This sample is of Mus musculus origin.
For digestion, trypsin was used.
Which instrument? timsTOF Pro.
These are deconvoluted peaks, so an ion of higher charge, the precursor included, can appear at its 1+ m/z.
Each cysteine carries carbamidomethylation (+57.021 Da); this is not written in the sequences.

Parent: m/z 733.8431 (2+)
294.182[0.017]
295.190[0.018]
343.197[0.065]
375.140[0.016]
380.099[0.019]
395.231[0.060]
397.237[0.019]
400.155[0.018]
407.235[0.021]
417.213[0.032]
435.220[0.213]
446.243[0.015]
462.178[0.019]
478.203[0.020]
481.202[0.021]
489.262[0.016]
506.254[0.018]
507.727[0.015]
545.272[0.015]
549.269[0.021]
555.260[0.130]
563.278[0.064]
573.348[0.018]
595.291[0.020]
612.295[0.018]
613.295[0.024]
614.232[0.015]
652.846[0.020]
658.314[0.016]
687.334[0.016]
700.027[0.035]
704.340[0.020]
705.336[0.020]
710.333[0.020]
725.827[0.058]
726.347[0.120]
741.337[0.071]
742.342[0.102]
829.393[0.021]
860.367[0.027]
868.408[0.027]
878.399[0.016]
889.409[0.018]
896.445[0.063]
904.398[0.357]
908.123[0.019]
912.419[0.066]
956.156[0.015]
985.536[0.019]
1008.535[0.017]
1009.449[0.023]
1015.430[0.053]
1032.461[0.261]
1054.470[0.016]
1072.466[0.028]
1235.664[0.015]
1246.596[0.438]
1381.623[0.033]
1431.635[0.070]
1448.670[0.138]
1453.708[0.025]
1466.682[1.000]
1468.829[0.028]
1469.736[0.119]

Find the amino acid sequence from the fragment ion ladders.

Neutral mass 1465.672 Da (precursor m/z 733.8431, 2+).

Stepping through the y ions from the C-terminus, beginning from water plus a proton (19.018):
y2 294.182: +275.164 = tentatively F + K, order unknown
y3 395.231: +101.049 = T
y4 555.260: +160.029 = C(+57.02)
y5 741.337: +186.077 = W
y6 904.398: +163.061 = Y
y7 1032.461: +128.063 = Q
y? 1246.596: +214.135 = tentatively L/I + T, order unknown
The last y ion falls 220.08 short of MH+, which corresponds to tentatively G + Y, order unknown

Starting from a proton (1.007), the b series reads from the N-terminus:
b? 435.220: +434.213 = residues left unassigned
b? 563.278: +128.058 = Q
b? 726.347: +163.069 = Y
b? 912.419: +186.072 = W
b? 1072.466: +160.047 = C(+57.02)
Beyond the last b ion, up to the whole peptide (MH+, less water): 376.20 = residues left unassigned

Together the steps give {220.08}{214.135}QYWCT{275.164}, with each open stretch written as its mass.

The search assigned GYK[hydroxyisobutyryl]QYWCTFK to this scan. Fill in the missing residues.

GY weighs 220.085, for the gap of 220.08.
K[hydroxyisobutyryl] weighs 214.132, for the gap of 214.135.
FK weighs 275.163, for the gap of 275.164.
The peptide's calculated mass is 1465.670 Da.

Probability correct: 90%
Identified fragments: 294.182 y2, 343.197 internal K[hydroxyisobutyryl]Q, 395.231 y3, 407.235 a3, 417.213 b3-H2O, 435.220 b3, 507.727 y7-H2O²⁺, 545.272 b4-H2O, 555.260 y4, 563.278 b4, 705.336 y9²⁺, 726.347 b5, 741.337 y5, 904.398 y6, 912.419 b6, 1015.430 y7-NH3, 1032.461 y7, 1072.466 b7, 1246.596 y8, 1466.682 p